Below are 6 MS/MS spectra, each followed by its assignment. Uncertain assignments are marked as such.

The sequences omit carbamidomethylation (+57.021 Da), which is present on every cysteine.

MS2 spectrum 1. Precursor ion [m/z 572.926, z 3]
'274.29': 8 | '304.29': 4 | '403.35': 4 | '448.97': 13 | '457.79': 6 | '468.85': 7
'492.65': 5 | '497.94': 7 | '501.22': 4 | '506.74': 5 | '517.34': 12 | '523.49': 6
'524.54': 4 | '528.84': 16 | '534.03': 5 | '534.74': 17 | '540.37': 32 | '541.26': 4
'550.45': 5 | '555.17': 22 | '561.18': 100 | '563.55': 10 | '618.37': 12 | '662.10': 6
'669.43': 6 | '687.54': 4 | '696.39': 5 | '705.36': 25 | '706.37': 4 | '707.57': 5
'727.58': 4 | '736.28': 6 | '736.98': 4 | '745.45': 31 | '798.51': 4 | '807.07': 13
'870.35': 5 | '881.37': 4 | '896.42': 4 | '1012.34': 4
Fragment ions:
ion	m/z
y2+	304.29
y3+	403.35
b9-H3PO4++	457.79
b10-H3PO4++	501.22
b9++	506.74
y4+	517.34
y9++	534.03
parent-H3PO4+++	540.37
b10++	550.45
y5+	618.37
y12++	662.10
y13-H3PO4++	696.39
y6+	705.36
y6+ isotope	706.37
b13++	707.57
y13++	745.45
b8+	881.37
b9+	1012.34
Candidate: NLS(ph)GKAETMSTNVER
Probability correct: 95%

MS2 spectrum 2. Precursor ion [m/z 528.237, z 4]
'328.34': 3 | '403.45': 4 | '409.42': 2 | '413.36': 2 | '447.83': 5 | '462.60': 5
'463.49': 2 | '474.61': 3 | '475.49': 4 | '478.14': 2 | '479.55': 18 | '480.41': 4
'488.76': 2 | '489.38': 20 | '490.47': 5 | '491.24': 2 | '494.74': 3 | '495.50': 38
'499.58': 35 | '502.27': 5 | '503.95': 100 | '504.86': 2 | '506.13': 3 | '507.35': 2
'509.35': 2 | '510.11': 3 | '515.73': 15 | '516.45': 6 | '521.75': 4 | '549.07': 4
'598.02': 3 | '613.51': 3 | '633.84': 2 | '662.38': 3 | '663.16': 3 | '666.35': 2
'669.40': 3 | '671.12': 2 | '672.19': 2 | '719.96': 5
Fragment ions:
ion	m/z
parent-H3PO4++++	503.95
b5+	672.19
Candidate: NKS(ph)FDDEDS(ph)TRKPIAVK
Probability correct: 60%
Close rivals: NKS(ph)FDDEDST(ph)RKPIAVK [30%]
Same sequence; the site is what is uncertain.

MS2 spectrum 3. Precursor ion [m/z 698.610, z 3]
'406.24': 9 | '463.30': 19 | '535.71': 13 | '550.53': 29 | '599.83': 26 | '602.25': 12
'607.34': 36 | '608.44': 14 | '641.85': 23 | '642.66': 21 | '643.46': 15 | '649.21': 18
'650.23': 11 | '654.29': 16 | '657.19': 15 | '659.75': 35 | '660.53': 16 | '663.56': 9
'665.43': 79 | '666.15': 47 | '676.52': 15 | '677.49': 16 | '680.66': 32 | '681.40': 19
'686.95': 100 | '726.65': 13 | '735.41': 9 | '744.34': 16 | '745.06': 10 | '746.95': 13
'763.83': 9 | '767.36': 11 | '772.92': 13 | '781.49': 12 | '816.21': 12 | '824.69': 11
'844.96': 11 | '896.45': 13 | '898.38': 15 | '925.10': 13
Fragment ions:
ion	m/z
y4+	406.24
y5+	463.30
b10++	599.83
b4+	602.25
y7+	607.34
parent-H3PO4+++	666.15
b13++	744.34
y16++	746.95
b15-H3PO4++	767.36
b14++	772.92
y9+	781.49
b17-H3PO4++	824.69
b16++	844.96
y10+	896.45
b7+	898.38
Candidate: RYS(ph)DPAQNGEDSSGSGGSSR
Probability correct: 75%
Close rivals: RY(ph)SDPAQNGEDSSGSGGSSR [15%]
Same sequence; the site is what is uncertain.

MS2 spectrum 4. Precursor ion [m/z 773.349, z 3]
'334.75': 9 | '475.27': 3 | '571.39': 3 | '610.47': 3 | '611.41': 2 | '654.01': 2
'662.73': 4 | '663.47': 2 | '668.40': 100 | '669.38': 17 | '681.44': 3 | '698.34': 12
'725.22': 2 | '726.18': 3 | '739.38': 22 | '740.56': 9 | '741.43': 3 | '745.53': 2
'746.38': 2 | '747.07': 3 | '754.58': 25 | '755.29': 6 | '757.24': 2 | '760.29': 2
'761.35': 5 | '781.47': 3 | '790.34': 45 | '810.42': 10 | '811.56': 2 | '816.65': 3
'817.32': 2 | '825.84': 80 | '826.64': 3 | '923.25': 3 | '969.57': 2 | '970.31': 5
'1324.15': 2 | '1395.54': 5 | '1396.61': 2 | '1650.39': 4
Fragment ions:
ion	m/z
y6++	334.75
y5+	571.39
b11++	662.73
y6+	668.40
y6+ isotope	669.38
b12++	698.34
b6+	726.18
y7+	739.38
y7+ isotope	740.56
b13++	754.58
b7-H3PO4+	757.24
b14-H2O++	781.47
b14++	790.34
y8+	810.42
y8+ isotope	811.56
b15++	825.84
b8+	970.31
b12+	1395.54
b12+ isotope	1396.61
Candidate: TVQS(ph)DDEDPWAAIAAPPPTTR
Probability correct: 55%
Close rivals: T(ph)VQSDDEDPWAAIAAPPPTTR [40%]
Same sequence; the site is what is uncertain.

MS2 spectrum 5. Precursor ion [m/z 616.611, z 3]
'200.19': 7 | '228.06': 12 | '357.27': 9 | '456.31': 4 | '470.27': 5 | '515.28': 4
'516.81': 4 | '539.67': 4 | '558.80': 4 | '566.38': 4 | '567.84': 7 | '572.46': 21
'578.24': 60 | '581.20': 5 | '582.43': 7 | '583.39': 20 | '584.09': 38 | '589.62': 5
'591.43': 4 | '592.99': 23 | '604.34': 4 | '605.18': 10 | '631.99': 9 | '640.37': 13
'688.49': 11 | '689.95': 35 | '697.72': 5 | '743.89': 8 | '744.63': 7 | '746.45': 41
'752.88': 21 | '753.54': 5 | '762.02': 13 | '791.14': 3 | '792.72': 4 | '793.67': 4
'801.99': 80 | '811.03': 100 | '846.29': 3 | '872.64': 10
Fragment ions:
ion	m/z
a2+	200.19
b2+	228.06
b3+	357.27
b4+	470.27
y10++	583.39
parent-H3PO4+++	584.09
y11-H3PO4++	591.43
y11++	640.37
b12++	688.49
y12++	689.95
y13-H3PO4++	697.72
y7+	744.63
y13++	746.45
b7-NH3+	753.54
y14-H3PO4++	762.02
y14++	811.03
Candidate: NLEIVNSS(ph)S(ph)PSSPTKK
Probability correct: 55%
Close rivals: NLEIVNS(ph)SS(ph)PSSPTKK [10%]; NLEIVNSSS(ph)PS(ph)SPTKK [10%]; NLEIVNSSS(ph)PSS(ph)PTKK [5%]; other [20%]
Same sequence; the site is what is uncertain.

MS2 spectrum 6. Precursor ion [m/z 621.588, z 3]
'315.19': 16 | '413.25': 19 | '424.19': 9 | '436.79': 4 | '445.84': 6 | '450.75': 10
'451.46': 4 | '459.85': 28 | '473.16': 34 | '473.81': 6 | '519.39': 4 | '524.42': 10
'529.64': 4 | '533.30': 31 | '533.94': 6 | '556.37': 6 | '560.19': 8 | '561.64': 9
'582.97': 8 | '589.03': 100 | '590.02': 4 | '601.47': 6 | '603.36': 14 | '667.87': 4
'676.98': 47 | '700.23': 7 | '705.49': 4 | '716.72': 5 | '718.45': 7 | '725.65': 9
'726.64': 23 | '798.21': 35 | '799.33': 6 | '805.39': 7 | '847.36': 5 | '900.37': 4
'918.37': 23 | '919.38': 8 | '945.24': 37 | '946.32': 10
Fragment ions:
ion	m/z
y3-H3PO4+	315.19
y3+	413.25
y7-H3PO4++	424.19
b8-H2O++	450.75
b8++	459.85
y7++	473.16
y9-H3PO4++ or b9-H2O++	524.42
y8++	529.64
b9++	533.30
y4+	560.19
b10++	561.64
parent-H3PO4+++	589.03
b5+ or b11-H3PO4++	603.36
b12-H3PO4++	676.98
b13-H3PO4++	705.49
b6+	718.45
b12++	725.65
y6+	798.21
y6+ isotope	799.33
b7+	805.39
y7-H3PO4+	847.36
b8-H2O+	900.37
b8+	918.37
b8+ isotope	919.38
y7+	945.24
y7+ isotope	946.32
Candidate: FRDPSDSIFGT(ph)FGT(ph)R
Probability correct: 99%

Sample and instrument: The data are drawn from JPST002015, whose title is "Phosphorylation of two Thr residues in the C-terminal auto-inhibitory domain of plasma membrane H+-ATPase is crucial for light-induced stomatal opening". Sample organism: Arabidopsis thaliana. The study asks how blue light activates the plasma membrane H+-ATPase in Arabidopsis guard cells. Guard cell protoplasts pre-illuminated with red light were given a blue light pulse and sampled before and at timepoints after the pulse for phosphoproteome analysis. Site-directed mutants of AHA1 phosphosites were used to test function. Guard cell protoplasts stopped with TCA; urea lysis, reduction/alkylation, Lys-C/trypsin digestion, phosphopeptide enrichment by HAMMOC (lactic acid-modified titania); nanoLC-MS/MS on C18, LTQ-Orbitrap, DDA top-10. Proteolysis was carried out with trypsin. Instrument = LTQ Orbitrap. Fragments were measured at unit resolution, so match them within 0.5 m/z.